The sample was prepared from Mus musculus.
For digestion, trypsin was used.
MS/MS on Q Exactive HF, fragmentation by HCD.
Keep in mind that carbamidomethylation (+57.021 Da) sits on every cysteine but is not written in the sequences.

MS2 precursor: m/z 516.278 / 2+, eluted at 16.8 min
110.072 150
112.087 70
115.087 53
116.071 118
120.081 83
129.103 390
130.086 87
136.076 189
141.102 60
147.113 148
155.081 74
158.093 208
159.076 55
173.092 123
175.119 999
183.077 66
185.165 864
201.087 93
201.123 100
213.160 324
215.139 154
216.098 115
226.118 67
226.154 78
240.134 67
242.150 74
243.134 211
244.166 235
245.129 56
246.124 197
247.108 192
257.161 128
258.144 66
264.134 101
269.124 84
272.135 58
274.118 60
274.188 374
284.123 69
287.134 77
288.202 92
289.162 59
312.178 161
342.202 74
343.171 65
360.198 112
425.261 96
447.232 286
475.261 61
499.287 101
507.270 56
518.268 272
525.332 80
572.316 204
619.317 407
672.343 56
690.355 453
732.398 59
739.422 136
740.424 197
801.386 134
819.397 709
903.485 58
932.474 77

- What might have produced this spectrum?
  VLEATASAGGR 99%

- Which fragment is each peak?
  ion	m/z
y_1	175.119
a_2	185.165
y_9	819.397
y_8	690.355
y_7	619.317
b_2	213.160
y_5	447.232
y_6	518.268
internal-LE	243.134
y_1-NH3	158.093
internal-LE-CO	215.139
y_9-H2O	801.386
internal-AT	173.092
internal-SAG	216.098
y_4	360.198
internal-EA	201.087
internal-ASAG	287.134
y_10	932.474
b_3	342.202
internal-AT-H2O	155.081
immonium R-NH3	112.087
internal-EA-H2O	183.077
y_4-NH3	343.171
y_3	289.162
y_3-NH3	272.135
precursor-H2O²⁺	507.270
internal-AS	159.076

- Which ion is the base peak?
  m/z 175.119 is labelled y_1, which refers to the last residue (R), charge 1+.

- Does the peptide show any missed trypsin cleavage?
  Missed cleavages: none.

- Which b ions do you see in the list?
  b2 and b3.

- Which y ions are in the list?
  y1, y3, y4, y5, y6, y7, y8, y9 and y10.